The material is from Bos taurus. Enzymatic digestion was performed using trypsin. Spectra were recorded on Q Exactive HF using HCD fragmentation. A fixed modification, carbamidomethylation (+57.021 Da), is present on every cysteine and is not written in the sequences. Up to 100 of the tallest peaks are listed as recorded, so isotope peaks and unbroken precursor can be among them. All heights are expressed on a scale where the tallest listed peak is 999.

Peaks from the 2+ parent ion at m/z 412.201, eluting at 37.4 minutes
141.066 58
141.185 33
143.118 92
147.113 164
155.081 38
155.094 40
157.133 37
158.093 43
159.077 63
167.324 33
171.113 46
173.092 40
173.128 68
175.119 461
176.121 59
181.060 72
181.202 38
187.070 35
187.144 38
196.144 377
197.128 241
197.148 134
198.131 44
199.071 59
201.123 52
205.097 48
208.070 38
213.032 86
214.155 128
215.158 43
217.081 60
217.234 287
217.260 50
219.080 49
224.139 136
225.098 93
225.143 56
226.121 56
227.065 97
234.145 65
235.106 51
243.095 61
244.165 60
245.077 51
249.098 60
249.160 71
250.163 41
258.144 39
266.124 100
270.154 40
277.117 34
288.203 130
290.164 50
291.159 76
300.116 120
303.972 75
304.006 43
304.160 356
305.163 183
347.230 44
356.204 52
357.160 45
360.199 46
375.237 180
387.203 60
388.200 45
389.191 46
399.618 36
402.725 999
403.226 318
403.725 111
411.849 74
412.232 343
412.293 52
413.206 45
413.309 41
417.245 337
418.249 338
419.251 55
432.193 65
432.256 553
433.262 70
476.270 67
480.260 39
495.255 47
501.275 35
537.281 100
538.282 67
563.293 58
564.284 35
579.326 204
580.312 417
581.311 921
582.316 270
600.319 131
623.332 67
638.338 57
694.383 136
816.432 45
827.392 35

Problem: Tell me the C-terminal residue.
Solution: The residue is arginine (R).

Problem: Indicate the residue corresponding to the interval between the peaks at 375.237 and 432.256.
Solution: Observed difference: 57.019. Matching residue: glycine (G). Residue mass: 57.021.

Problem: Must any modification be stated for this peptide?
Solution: No reportable modification.

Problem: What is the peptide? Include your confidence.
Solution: EDFGSLR (confidence 95%)

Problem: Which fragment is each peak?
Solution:
175.119,y1
288.203,y2
375.237,y3
432.256,y4
579.326,y5
290.164,y5++
245.077,b2
158.093,y1-NH3
227.065,b2-H2O
217.081,a2
176.121,y1 M+1
433.262,y4 M+1

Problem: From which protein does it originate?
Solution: Integrin beta-5 (ITGB5, P80747), residues 52 to 58; number of other genes with the same peptide: 2.